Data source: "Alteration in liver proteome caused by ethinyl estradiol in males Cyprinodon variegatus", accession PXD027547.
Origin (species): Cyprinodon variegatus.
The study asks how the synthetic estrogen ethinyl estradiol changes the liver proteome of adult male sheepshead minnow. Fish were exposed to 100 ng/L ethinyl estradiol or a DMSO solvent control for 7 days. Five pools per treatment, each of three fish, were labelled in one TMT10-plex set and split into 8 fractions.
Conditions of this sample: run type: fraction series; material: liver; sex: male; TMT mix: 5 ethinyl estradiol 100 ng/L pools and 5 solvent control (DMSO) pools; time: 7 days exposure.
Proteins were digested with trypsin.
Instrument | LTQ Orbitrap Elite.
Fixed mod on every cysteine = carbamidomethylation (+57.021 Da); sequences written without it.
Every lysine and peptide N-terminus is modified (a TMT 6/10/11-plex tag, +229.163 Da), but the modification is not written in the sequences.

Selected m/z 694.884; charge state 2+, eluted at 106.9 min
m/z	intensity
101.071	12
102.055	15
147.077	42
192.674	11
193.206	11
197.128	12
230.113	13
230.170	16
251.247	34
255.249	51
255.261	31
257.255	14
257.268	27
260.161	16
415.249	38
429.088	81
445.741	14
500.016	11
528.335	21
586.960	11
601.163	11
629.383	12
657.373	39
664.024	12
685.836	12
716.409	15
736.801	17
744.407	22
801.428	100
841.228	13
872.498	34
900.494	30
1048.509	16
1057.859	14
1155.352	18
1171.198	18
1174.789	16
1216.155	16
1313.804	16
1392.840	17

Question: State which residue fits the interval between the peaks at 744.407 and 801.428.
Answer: The gap comes to 57.021. The residue that fits is glycine (G), residue mass 57.021.

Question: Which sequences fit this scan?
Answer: GQLESGVTQLQ (99%)

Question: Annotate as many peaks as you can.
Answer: 801.428 b6, 147.077 y1, 657.373 b4, 415.249 b2, 872.498 a7, 900.494 b7, 744.407 b5, 528.335 b3, 260.161 y2, 230.170 tag ion, 102.055 E immonium, 716.409 a5, 101.071 Q immonium, 629.383 a4

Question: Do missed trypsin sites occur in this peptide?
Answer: It has none.

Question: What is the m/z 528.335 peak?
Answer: Peak m/z 528.335 -> b3: the first 3 residues (GQL), charge 1+.